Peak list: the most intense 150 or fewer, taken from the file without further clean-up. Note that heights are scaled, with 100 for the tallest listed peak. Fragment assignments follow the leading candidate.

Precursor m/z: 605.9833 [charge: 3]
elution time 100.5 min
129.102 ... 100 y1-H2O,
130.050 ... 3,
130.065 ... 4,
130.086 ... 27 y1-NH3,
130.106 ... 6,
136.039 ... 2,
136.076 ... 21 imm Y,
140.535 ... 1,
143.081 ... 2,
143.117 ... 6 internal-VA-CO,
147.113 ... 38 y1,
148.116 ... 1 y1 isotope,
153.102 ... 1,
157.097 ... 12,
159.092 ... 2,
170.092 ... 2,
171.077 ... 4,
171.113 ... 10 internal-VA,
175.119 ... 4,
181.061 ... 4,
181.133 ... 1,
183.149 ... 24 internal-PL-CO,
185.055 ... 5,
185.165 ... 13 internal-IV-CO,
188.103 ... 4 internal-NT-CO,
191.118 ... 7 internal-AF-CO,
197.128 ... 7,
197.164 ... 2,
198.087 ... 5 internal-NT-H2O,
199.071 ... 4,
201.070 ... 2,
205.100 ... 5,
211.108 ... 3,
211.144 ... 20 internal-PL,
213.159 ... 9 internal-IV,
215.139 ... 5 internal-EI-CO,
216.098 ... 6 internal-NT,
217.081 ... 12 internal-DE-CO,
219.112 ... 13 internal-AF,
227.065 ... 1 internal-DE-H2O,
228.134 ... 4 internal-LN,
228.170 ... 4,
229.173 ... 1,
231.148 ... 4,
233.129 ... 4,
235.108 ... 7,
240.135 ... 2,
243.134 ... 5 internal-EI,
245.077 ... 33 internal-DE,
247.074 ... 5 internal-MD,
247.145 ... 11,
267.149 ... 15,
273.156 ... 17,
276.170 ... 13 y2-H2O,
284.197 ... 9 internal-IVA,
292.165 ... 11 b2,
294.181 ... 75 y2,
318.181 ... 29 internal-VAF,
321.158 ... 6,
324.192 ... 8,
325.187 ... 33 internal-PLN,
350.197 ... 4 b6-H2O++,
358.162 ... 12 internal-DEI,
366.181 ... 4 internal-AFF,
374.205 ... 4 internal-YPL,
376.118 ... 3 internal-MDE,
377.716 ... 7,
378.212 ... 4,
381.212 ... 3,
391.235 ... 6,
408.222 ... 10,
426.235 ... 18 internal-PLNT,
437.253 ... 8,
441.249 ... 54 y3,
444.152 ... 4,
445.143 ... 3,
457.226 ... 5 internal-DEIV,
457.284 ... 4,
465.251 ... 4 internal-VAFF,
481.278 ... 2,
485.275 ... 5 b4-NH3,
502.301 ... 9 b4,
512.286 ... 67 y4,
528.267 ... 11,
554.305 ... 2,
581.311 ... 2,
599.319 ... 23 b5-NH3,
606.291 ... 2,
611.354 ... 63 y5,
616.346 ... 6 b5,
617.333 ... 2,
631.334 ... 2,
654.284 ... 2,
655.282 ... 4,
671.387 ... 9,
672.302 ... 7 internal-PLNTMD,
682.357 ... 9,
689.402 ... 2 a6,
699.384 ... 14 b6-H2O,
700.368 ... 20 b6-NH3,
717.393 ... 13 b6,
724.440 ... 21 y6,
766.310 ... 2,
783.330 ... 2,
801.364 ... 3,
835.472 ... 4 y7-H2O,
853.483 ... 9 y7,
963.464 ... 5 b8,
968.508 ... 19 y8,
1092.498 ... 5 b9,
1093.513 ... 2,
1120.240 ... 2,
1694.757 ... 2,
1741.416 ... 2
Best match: KYPLNTMDEIVAFFK (prob. 99%)
Mods: none
Chemical formula: C86H130N18O23S
Monoisotopic mass: 1814.9277 Da
Precursor mass error: +0.2 ppm
Cleavages seen: 12 of 14
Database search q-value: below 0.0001
Taxon: Priestia megaterium

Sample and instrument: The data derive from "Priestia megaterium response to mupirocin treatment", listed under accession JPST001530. Sample species: Priestia megaterium NBRC 15308 = ATCC 14581. The enzyme used for digestion was trypsin. Acquisition was done on Q Exactive.